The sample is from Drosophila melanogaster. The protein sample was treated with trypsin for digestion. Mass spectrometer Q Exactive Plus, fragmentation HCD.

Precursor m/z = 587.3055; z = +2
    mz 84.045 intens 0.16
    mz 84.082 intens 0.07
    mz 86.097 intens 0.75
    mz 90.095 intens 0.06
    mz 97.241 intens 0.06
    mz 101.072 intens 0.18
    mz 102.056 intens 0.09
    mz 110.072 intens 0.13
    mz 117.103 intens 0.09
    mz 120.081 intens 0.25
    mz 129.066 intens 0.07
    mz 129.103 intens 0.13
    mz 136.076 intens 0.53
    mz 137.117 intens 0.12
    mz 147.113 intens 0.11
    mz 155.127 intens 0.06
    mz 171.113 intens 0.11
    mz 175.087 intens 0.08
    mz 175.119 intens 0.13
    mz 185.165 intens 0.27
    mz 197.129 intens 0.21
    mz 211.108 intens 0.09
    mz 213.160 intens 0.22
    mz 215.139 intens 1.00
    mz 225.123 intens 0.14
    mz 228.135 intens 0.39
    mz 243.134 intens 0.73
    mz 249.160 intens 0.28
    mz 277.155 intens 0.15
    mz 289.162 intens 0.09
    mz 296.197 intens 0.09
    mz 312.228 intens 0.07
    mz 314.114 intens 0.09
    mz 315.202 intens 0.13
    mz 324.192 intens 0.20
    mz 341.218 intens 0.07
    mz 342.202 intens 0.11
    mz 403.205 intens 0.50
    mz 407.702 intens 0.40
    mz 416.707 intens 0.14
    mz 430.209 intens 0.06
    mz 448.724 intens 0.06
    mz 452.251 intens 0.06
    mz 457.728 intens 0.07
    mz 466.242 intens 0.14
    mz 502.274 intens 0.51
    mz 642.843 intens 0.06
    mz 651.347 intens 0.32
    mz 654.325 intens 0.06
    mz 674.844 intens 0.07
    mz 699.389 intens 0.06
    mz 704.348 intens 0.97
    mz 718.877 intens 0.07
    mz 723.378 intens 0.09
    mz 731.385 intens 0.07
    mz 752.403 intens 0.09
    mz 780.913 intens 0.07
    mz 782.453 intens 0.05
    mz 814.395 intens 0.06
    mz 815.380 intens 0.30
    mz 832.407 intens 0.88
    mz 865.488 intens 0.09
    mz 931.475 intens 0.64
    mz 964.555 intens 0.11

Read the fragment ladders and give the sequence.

Converting the precursor at m/z 587.3055 (2+) to neutral mass gives 1172.596 Da.

Take water plus a proton (19.018) as the start and read the y series from the C-terminus:
y1 175.119: +156.101 = R
y2 289.162: +114.043 = N
y3 403.205: +114.043 = N
y4 502.274: +99.069 = V
y 704.348: +202.074 = a gap, perhaps A + M, or D + S
y 832.407: +128.059 = Q
y 931.475: +99.068 = V
How far from the last y ion to MH+? 242.13 = a gap, perhaps E + L/I, or K + N

b series, read from the N-terminus, starting from a proton (1.007):
b2 243.134: +242.127 = a gap, perhaps E + L/I, or K + N
b3 342.202: +99.068 = V

Together the steps give {242.127}VQ{202.074}VNNR, with each open stretch written as its mass.

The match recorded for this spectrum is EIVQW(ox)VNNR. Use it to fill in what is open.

- EI: calculated 242.127, observed 242.127
- W(ox): calculated 202.074, observed 202.074
Its calculated mass is 1172.594 Da, and the precursor gives 1172.596.

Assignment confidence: strong
Fragment annotation:
mz,ion
175.119,y1+
289.162,y2+
403.205,y3+
502.274,y4+
704.348,y5+
832.407,y6+
416.707,y6++
931.475,y7+
466.242,y7++
243.134,b2+
342.202,b3+
815.380,y6-NH3+
457.728,y7-NH3++
225.123,b2-H2O+
324.192,b3-H2O+
452.251,b4-H2O+
654.325,b5-H2O+
102.056,a1+
215.139,a2+
185.165,internal IV-CO
213.160,internal IV
228.135,internal VQ
341.218,internal IVQ
430.209,internal VQW(ox)
84.045,immonium E-H2O
86.097,immonium L/I
101.072,immonium Q